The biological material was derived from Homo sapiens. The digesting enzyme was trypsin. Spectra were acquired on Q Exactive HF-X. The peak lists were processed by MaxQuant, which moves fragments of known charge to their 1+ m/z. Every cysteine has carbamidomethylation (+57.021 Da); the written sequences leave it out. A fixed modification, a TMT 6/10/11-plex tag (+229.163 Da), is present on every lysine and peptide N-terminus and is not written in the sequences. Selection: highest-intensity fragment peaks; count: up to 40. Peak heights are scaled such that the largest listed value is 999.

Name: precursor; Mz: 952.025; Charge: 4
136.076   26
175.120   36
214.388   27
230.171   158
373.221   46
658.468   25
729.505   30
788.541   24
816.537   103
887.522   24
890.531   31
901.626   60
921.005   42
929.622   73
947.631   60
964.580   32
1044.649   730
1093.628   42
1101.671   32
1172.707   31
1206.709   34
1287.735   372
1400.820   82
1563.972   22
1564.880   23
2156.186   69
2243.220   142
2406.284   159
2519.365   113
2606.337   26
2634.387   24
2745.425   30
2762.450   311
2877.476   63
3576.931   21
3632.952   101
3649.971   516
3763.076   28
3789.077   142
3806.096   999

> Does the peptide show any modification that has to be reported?
Yes, specifically deamidation on N6.

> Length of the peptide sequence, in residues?
It contains 26 residues.

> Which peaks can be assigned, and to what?
175.120,y1 +R
373.221,y3 +PT
964.580,y6 +YAK
1093.628,y7 +E
1206.709,y8 +I
1563.972,y9 +K
658.468,b2 +AK
729.505,b3 +A
816.537,b4 +S
929.622,b5 +L
1044.649,b6 +N(deam)
1101.671,b7 +G
1172.707,b8 +A
1287.735,b9 +D
1400.820,b10 +I
788.541,a4
901.626,a5
136.076,imm(Y)
230.171,whole tag

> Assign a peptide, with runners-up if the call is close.
* AKASLN(deam)GADIYSGCCTLKIEYAKPTR	98%

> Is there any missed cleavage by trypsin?
It contains 2, located after K2 and K18.

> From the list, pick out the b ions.
b2, b3, b4, b5, b6, b7, b8, b9 and b10.